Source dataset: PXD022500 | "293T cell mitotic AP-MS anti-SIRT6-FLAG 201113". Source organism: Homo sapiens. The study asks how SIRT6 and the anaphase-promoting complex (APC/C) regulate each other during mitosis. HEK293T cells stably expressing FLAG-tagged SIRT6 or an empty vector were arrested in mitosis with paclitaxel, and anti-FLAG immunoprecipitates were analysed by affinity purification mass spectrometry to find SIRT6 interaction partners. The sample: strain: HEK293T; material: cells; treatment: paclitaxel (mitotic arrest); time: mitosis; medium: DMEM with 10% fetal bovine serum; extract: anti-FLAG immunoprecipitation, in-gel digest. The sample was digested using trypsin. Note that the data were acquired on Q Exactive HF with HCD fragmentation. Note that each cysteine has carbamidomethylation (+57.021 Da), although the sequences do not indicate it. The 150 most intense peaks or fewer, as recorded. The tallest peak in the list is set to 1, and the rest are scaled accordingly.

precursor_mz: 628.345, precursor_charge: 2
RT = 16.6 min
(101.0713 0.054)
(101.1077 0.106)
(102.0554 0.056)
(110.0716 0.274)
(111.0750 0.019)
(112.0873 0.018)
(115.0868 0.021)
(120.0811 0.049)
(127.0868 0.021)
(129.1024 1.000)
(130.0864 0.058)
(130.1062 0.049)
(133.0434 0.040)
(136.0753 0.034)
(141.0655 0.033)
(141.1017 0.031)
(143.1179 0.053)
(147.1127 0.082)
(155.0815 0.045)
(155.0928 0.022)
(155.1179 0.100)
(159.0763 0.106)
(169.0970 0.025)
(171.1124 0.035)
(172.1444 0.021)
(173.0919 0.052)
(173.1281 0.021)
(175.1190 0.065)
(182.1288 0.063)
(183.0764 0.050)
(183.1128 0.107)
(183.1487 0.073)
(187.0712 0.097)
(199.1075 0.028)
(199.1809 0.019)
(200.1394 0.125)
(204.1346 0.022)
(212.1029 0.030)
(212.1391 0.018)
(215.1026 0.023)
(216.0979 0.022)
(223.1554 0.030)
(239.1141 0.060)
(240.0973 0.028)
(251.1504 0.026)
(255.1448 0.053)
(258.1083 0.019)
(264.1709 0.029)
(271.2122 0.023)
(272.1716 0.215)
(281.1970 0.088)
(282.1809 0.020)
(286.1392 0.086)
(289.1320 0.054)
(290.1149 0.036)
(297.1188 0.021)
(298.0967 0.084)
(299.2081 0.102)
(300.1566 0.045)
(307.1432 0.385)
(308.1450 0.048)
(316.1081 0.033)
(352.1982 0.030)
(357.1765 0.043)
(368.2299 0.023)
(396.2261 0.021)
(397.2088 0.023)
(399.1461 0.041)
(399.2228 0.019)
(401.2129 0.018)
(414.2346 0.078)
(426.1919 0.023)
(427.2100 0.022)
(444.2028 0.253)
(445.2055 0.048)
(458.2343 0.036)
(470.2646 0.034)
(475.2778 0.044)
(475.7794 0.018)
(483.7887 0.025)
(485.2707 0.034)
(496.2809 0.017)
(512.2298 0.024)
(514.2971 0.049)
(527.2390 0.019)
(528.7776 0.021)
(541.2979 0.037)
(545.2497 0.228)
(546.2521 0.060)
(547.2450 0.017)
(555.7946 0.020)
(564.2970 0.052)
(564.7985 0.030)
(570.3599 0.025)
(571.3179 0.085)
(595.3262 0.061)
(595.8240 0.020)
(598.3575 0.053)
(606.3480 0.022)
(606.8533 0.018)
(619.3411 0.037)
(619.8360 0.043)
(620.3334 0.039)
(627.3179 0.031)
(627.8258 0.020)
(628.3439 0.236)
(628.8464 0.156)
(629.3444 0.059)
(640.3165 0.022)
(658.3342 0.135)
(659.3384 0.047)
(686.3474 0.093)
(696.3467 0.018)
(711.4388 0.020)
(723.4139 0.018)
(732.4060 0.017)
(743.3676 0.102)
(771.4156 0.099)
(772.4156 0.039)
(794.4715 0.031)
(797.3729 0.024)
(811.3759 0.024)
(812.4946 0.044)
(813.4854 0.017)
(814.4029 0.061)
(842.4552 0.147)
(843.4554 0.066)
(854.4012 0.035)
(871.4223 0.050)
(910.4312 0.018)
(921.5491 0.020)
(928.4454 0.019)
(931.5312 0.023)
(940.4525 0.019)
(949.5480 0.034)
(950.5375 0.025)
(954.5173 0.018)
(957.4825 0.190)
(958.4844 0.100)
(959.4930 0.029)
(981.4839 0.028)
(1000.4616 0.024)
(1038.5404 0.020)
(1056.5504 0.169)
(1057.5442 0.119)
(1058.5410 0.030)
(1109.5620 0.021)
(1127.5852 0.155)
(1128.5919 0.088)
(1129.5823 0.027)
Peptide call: KAVDALLTHCK
Certainty: confident, 99%
Lower-ranked matches: none
Modifications: only the fixed ones
Molecular formula: C54H94N16O16S
Monoisotopic mass: 1254.6754 Da
Backbone bonds with an ion: 10 of 10
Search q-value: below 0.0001
Stretches of unproven order: none
Annotation: y1 +K 147.1127 | y2 +C 307.1432 | y3 +H 444.2028 | y4 +T 545.2497 | y5 +L 658.3342 | y6 +L 771.4156 | y7 +A 842.4552 | y8 +D 957.4825 | y9 +V 1056.5504 | y9^2 528.7776 | y10 +A 1127.5852 | y10^2 564.2970 | b2 +KA 200.1394 | b3 +V 299.2081 | b4 +D 414.2346 | b5 +A 485.2707 | b6 +L 598.3575 | b7 +L 711.4388 | b8 +T 812.4946 | b9 +H 949.5480 | b9^2 475.2778 | y1-H2O 129.1024 | y1-NH3 130.0864 | y2-H2O 289.1320 | y2-NH3 290.1149 | y3-H2O 426.1919 | y4-H2O 527.2390 | y8-NH3 940.4525 | y9-H2O 1038.5404 | b2-H2O 182.1288 | b2-NH3 183.1128 | b3-H2O 281.1970 | b3-NH3 282.1809 | b4-H2O 396.2261 | b4-NH3 397.2088 | b8-H2O 794.4715 | b9-H2O 931.5312 | a1 101.1077 | a2 172.1444 | a3 271.2122 | a6 570.3599 | a9 921.5491 | prec-H2O^2 619.3411 | prec-NH3^2 619.8360 | prec^2 628.3439 | internal AV-CO 143.1179 | internal DA-CO 159.0763 | internal AV 171.1124 | internal DA 187.0712 | internal VD 215.1026 | internal TH 239.1141 | internal AVD 286.1392 | internal HC 298.0967 | internal DAL 300.1566 | internal LTH 352.1982 | internal AVDA 357.1765 | internal THC 399.1461 | internal VDAL 399.2228 | internal LTHC 512.2298 | imm. H 110.0716 | imm. C(cam) 133.0434 | imm. H isotope 111.0750 | y1-H2O isotope 130.1062 | y2 isotope 308.1450 | y3 isotope 445.2055 | b9^2 isotope 475.7794 | y4 isotope 546.2521 | y10^2 isotope 564.7985 | prec-NH3^2 isotope 620.3334 | prec^2 isotope 628.8464 | prec^2 2nd isotope 629.3444 | y5 isotope 659.3384 | y6 isotope 772.4156 | y7 isotope 843.4554 | y8 isotope 958.4844 | y8 2nd isotope 959.4930 | y10 isotope 1128.5919